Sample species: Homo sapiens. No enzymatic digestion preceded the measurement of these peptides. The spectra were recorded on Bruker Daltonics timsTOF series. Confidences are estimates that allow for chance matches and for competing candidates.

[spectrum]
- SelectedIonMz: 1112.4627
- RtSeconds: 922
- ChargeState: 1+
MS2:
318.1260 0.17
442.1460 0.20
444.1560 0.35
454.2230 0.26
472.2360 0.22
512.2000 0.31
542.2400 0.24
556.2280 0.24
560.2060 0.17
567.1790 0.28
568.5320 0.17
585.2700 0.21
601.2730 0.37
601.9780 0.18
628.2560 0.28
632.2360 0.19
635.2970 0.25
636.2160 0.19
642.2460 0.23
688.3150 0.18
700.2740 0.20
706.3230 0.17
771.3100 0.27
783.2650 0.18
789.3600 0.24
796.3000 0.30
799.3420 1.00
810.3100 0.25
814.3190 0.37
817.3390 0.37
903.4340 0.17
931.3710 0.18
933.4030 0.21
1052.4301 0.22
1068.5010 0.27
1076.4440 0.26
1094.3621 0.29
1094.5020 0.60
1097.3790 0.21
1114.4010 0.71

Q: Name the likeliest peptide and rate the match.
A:
1) GEVSVESENY (99%)

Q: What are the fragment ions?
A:
b5-H2O: 454.2230
b5: 472.2360
y4: 512.2000
b6: 601.2730
b7: 688.3150
a8: 789.3600
b8-H2O: 799.3420
y7-NH3: 810.3100
b8: 817.3390
b9: 931.3710
precursor-H2O: 1094.5020

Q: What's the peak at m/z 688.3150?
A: m/z 688.3150, ion b7, the first 7 residues (GEVSVES), charge 1+.

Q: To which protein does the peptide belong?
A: Nuclear autoantigenic sperm protein (NASP, P49321), residues 549 to 558.